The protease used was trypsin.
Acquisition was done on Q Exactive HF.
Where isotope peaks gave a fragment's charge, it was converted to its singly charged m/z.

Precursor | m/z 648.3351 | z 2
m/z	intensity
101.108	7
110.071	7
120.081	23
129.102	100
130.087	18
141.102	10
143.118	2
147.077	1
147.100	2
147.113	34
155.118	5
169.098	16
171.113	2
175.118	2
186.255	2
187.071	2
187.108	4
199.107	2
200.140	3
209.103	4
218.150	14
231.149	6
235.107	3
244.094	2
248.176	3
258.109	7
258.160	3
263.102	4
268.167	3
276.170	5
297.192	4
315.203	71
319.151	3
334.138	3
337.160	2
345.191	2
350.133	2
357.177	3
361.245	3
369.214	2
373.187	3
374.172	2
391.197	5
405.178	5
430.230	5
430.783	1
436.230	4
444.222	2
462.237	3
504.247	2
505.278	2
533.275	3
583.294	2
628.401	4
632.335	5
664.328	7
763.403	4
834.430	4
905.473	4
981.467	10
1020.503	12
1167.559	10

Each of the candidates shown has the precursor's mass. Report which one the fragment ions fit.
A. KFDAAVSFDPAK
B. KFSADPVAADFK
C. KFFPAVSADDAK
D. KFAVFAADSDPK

Candidate A: KFDAAVSFDPAK. Matching the b and y ions to the spectrum gives 16 for A, 4 for B, 5 for C and 4 for D.

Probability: 99%
Ions assigned: {"a1": 101.108, "F immonium": 120.081, "y1-H2O": 129.102, "y1-NH3": 130.087, "int(PA-CO)": 141.102, "int(AV-CO)": 143.118, "y1": 147.113, "int(PA)": 169.098, "int(AV)": 171.113, "int(DA)": 187.071, "int(VS)": 187.108, "y2-H2O": 200.140, "y2": 218.150, "int(SF)": 235.107, "a2": 248.176, "int(DAA)": 258.109, "b2-H2O": 258.160, "int(FD)": 263.102, "b2": 276.170, "y3-H2O": 297.192, "y3": 315.203, "int(FDA)": 334.138, "int(SFD)": 350.133, "int(DAAV)": 357.177, "b3-H2O": 373.187, "b3-NH3": 374.172, "b3": 391.197, "int(FDAA)": 405.178, "y4": 430.230, "b4-H2O": 444.222, "b4": 462.237, "a5": 505.278, "b5": 533.275, "b6": 632.335, "y6": 664.328, "y7": 763.403, "y8": 834.430, "y9": 905.473, "b9": 981.467, "y10": 1020.503, "y11": 1167.559}